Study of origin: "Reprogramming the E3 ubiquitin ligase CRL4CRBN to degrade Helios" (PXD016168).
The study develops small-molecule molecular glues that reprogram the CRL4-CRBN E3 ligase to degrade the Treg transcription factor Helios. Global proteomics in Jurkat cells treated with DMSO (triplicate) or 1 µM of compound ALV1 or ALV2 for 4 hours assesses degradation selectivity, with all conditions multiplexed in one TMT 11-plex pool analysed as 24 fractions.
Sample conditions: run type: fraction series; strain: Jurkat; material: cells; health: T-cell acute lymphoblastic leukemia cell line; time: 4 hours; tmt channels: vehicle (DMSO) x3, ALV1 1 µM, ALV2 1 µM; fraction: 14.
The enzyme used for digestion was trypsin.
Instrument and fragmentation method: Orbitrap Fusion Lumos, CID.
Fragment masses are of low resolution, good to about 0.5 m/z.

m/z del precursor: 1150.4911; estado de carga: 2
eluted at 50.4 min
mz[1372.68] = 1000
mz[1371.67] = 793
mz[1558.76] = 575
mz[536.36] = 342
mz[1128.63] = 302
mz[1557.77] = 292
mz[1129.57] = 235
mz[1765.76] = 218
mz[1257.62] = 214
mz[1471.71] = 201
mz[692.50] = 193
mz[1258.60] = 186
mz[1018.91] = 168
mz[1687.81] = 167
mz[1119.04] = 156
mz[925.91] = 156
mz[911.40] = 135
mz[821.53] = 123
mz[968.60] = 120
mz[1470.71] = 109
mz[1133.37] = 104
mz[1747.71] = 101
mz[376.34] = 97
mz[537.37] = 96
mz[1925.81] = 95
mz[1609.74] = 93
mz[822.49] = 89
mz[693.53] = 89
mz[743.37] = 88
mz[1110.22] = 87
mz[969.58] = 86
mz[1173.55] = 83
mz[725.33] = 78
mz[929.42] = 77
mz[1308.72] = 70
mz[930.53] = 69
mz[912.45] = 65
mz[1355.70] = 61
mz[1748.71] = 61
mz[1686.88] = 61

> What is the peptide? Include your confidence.
1. TYADYESVNEC(cam)M(ox)EGVC(cam)K(tmt) (prob. 99%)

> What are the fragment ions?
376.34: y1, 536.36: y2, 692.50: y4, 821.53: y5, 968.60: y6, 1128.63: y7, 1257.62: y8, 1371.67: y9, 1470.71: y10, 1557.77: y11, 1686.88: y12, 1018.91: y15 2+, 743.37: b6, 929.42: b8, 725.33: b6-H2O, 911.40: b8-H2O, 1747.71: b15-NH3, 537.37: y2 M+1, 693.53: y4 M+1, 969.58: y6 M+1, 1129.57: y7 M+1, 1258.60: y8 M+1, 1748.71: b15-NH3 M+1

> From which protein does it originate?
Enhancer of rudimentary homolog (ERH, P84090), residues 18 to 34.

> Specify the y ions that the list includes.
y1, y2, y4, y5, y6, y7, y8, y9, y10, y11, y12 and y15.